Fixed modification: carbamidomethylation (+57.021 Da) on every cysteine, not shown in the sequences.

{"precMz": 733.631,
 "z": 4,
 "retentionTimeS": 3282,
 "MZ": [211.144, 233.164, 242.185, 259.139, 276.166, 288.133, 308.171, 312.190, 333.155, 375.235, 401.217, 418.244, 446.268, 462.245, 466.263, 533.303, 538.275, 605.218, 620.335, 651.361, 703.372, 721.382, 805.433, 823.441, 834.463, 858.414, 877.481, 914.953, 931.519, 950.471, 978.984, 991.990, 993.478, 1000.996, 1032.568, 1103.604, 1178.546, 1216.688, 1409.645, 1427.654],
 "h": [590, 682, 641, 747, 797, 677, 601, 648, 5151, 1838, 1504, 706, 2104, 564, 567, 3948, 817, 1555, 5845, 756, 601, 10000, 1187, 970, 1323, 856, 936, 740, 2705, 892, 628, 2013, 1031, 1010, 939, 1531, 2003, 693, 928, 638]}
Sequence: ANFIKPYNDDPFVGHLATPITSSAVTR
Reliability: 0.99
Also possible: n/a
Molecular formula: C133H203N35O40; Monoisotopic mass: 2930.4927 Da; Matched intensity: 85%; Cleavages seen: 12 of 26; Protein: Photosystem I reaction center subunit XI (psaL, A0T0M6); Residues: 2-28; Protein's organism: Phaeodactylum tricornutum; Neutral mass: 2930.495 Da
Identified fragments:
- 211.14: int. PI
- 242.19: int. IK
- 259.14: y2-NH3
- 276.17: y2
- 308.17: int. GHL
- 312.19: int. TPI
- 333.16: b3
- 375.24: y3
- 401.22: int. PFVG
- 446.27: y4
- 466.26: y9²⁺
- 533.30: y5
- 538.28: int. PFVGH
- 605.22: int. PYNDD
- 620.34: y6
- 651.36: int. PFVGHL
- 703.37: y7-H2O
- 721.38: y7
- 858.41: b15²⁺
- 877.48: y17²⁺
- 914.95: b16²⁺
- 931.52: y9
- 950.47: b17²⁺
- 991.99: b18-H2O²⁺
- 1001.00: b18²⁺
- 1032.57: y10
- 1103.60: y11
- 1178.55: b10
- 1216.69: y12

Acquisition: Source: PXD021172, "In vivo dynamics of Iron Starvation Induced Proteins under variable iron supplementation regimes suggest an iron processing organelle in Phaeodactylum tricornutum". Source species: Phaeodactylum tricornutum. Experimental condition: material: cells. The digesting enzyme was trypsin. Measured on Q Exactive Plus.